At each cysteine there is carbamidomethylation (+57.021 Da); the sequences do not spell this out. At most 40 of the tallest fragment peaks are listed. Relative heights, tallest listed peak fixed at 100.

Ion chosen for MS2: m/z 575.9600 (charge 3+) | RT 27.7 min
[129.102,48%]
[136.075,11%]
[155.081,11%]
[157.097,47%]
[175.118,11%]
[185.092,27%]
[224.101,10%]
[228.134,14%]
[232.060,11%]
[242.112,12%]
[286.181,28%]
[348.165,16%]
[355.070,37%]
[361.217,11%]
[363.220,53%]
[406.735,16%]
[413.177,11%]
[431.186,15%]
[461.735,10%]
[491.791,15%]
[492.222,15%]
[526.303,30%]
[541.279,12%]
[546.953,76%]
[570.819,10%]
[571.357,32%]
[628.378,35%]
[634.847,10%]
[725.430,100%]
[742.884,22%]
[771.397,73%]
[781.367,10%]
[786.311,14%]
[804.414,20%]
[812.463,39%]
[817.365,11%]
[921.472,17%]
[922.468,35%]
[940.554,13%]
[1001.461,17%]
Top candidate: SPGSEQAEKSPGPIVSR
Confidence in the match: 0.90
Runners-up: none in contention
Mods: none
Molecular formula: C72H120N22O27
Theoretical neutral mass: 1724.8693 Da
Mass error: -6.5 ppm
Cleavages seen: 12 of 16
From protein: Zinc finger C3HC-type protein 1 (ZC3HC1, Q86WB0)
Residues: 335-351
Fragment ions:
int(PG): 155.081
a2: 157.097
y1: 175.118
b2: 185.092
b3-H2O: 224.101
b3: 242.112
y5^2: 286.181
y3: 361.217
y7^2: 363.220
y8^2: 406.735
b10-H2O^2: 492.222
y10-H2O^2: 526.303
y16^3: 546.953
y11^2: 570.819
y5: 571.357
y6: 628.378
y12^2: 634.847
y7: 725.430
y14^2: 742.884
y15^2: 771.397
b8: 786.311
y8: 812.463
y9: 940.554
b10: 1001.461

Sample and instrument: organism=Homo sapiens. The experiment used HCD for fragmentation.